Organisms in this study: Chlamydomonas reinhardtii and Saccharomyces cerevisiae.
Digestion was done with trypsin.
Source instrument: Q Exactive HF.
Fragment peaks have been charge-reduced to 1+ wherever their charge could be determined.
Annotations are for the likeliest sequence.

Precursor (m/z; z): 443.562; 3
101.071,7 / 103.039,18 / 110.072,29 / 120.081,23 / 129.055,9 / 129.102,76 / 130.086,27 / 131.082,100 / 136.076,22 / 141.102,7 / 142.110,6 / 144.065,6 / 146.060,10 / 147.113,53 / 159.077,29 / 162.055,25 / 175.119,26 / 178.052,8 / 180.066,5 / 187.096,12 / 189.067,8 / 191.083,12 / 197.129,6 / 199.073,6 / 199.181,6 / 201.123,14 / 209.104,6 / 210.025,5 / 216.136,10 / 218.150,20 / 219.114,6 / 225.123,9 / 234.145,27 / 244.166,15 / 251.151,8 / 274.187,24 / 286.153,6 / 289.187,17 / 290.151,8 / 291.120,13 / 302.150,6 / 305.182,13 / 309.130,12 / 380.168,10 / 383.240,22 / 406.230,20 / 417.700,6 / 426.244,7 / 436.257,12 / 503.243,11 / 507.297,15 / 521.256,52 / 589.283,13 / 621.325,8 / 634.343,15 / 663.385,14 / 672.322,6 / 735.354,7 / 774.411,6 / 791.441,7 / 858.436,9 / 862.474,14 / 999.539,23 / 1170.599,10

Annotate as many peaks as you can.
147.113 (y1), 218.150 (y2), 289.187 (y3), 436.257 (y4), 507.297 (y5), 663.385 (y7), 791.441 (y8), 862.474 (y9), 999.539 (y10), 1170.599 (y12), 621.325 (y13^2+), 159.077 (b2), 129.102 (y1-H2O), 130.086 (y1-NH3), 201.123 (y2-NH3), 774.411 (y8-NH3), 131.082 (a2), 209.104 (internal HA), 219.114 (internal AF), 290.151 (internal AFA), 309.130 (internal GNH), 380.168 (internal AGNH), 101.071 (imm Q), 110.072 (imm H), 120.081 (imm F)

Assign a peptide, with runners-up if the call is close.
SAGNHAQGVAFAAK
P(correct): 99%